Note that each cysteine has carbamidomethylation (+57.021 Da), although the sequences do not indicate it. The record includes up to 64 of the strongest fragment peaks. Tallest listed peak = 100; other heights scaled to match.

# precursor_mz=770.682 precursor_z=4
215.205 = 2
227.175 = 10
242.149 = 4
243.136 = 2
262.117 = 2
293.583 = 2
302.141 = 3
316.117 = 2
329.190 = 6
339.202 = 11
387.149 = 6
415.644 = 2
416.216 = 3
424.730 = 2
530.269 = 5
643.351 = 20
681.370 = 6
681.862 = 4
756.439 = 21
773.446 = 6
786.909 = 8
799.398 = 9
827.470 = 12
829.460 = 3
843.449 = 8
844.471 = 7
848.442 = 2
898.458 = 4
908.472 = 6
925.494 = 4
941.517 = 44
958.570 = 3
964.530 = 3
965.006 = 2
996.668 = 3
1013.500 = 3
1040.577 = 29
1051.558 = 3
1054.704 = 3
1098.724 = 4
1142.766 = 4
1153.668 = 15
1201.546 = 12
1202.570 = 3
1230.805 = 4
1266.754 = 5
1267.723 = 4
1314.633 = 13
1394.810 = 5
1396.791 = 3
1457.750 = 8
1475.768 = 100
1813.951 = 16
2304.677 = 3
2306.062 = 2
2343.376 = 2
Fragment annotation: 329.190: y3, 530.269: y5, 643.351: y6, 756.439: y7, 827.470: y8, 941.517: y9, 1040.577: y10, 1153.668: y11, 1266.754: y12, 1394.810: y13, 848.442: b7, 424.730: b7^2, 681.370: b12^2, 1475.768: b13, 786.909: b14^2, 843.449: b15^2, 1813.951: b16, 1457.750: b13-H2O, 227.175: internal-II, 242.149: internal-LQ, 243.136: internal-EI, 339.202: internal-PLQ
Ranked matches:
1. HAFEIIHLLTGENPLQILVNAIINSGPR (0.99)
Modified residues: none
Theoretical neutral mass: 3078.6978 Da
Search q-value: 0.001
Protein's organism: Danio rerio
Observed mass: 3078.699 Da

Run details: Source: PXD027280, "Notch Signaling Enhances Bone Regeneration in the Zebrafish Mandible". The sample derives from Danio rerio. Protein cleavage by trypsin. The instrument in this experiment was Q Exactive HF. Fragment peaks have been charge-reduced to 1+ wherever their charge could be determined.